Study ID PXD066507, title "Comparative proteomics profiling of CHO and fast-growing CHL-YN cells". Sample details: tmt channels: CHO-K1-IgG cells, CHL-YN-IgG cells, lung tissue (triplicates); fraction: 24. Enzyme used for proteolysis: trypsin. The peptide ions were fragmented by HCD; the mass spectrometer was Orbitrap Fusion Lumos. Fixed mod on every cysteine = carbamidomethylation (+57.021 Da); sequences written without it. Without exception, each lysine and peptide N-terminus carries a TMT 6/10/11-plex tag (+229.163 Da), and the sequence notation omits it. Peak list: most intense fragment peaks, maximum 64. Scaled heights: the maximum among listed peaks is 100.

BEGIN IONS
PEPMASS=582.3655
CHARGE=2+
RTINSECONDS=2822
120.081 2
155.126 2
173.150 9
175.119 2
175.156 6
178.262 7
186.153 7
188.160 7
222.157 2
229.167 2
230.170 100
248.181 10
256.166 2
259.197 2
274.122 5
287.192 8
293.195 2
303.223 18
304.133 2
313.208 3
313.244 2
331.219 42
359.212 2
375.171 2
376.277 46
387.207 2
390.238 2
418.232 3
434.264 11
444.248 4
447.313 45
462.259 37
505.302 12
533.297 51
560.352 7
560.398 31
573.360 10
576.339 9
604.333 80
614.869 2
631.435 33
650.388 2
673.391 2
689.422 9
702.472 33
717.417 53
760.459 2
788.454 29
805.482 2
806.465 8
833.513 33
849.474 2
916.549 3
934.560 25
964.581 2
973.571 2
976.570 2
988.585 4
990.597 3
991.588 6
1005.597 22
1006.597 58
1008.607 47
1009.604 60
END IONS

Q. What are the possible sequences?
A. TMAALAK
Estimated probability: 99%

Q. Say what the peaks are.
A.
cleaved tag	230.170
internal AAL	256.166
internal MAA	274.122
a1	303.223
b1	331.219
y1	376.277
internal MAAL	387.207
a2	434.264
b2-18	444.248
y2	447.313
b2	462.259
a3	505.302
b3	533.297
y3	560.398
parent-18^2+	573.360
a4	576.339
b4	604.333
y4	631.435
a5	689.422
y5	702.472
b5	717.417
a6	760.459
b6	788.454
y6	833.513